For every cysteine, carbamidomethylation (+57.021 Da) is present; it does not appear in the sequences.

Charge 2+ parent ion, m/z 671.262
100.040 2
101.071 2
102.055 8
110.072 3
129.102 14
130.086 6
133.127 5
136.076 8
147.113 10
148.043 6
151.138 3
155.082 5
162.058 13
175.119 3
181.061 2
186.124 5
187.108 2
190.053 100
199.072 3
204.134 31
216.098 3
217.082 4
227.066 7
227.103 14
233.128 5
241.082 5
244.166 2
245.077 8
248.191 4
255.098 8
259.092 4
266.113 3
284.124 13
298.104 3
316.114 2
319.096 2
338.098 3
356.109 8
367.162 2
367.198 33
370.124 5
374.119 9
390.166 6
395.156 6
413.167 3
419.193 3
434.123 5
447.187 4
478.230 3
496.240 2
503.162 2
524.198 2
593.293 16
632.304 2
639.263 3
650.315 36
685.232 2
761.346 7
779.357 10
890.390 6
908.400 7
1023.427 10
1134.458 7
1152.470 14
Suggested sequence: [Acetyl]-M[Oxidation]EDEEGPEYGK
Chance of being right: 0.99
Chemical formula: C55H80N12O25S
Calculated mass: 1340.5078 Da
Matched intensity: 88%
Protein's organism: Homo sapiens
Residues the ladder does not order: none
Fragment annotation: b1 = 190.053, y6 = 650.315, y3 = 367.198, y2 = 204.134, y5 = 593.293, y1-H2O = 129.102, y10 = 1152.470, int PE = 227.103, int EGP = 284.124, a1 = 162.058, y1 = 147.113, y7 = 779.357, y9 = 1023.427, int EDE = 374.119, int ED = 245.077, int EDE-H2O = 356.109, Imm-Y = 136.076, Imm-E = 102.055, b2-CH4SO = 255.098, y8 = 908.400, y10-H2O = 1134.458, y7-H2O = 761.346, int ED-H2O = 227.066, y1-NH3 = 130.086, y8-H2O = 890.390, int PEY = 390.166, int EE-H2O = 241.082, int GP = 155.082, y2-H2O = 186.124, b3 = 434.123, b3-CH4SO = 370.124, int EE = 259.092, int ED-CO = 217.082, int GPEY = 447.187, int EEGP = 413.167, int EEG-H2O = 298.104, parent-CH4SO++ = 639.263, int EGP-H2O = 266.113, y4-H2O = 478.230, b2 = 319.096, y4 = 496.240, y6-H2O = 632.304, int EEG = 316.114, b6-CH4SO = 685.232, y2-NH3 = 187.108, int EDEE = 503.162

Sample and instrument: In terms of species, the sample is from Homo sapiens. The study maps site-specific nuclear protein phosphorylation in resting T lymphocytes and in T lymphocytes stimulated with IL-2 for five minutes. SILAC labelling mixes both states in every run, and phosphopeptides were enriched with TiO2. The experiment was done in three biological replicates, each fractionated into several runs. Sample conditions: material: T lymphocyte nuclei; extract: TiO2 phosphopeptide enrichment; silac mix: resting vs IL-2 stimulated 5 min. Protease: trypsin. Precursor fragmentation: HCD.